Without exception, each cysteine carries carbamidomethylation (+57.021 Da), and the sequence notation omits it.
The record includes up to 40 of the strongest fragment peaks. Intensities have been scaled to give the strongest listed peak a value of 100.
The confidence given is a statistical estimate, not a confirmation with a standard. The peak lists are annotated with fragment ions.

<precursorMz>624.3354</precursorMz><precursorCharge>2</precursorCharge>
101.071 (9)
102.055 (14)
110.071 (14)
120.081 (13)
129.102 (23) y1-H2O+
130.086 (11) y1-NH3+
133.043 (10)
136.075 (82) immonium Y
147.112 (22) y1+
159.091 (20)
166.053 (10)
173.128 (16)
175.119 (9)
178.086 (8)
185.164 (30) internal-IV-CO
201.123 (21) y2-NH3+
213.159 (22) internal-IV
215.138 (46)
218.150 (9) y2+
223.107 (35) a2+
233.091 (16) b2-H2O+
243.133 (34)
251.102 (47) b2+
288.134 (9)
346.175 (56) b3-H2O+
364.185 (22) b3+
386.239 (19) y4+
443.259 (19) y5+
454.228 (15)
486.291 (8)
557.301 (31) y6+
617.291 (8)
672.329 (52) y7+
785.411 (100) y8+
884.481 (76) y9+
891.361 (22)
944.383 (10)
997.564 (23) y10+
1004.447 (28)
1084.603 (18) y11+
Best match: YSIVLDNGPAAK, probability 0.99
Modifications: none
Precursor error: +0.4 ppm
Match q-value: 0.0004
Source protein: Aminopeptidase W07G4.4 (LOC116302420, A0A6P8IMG4)
Location: 389-400
Observed mass: 1246.656 Da
Specificity: one end was not made by the enzyme

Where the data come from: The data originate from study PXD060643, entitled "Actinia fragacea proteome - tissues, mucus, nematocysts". Species of origin: Actinia fragacea. Sample conditions: extract: SDT buffer protein extract, trypsin digest. The enzyme used for digestion was trypsin. MS used: Q Exactive HF.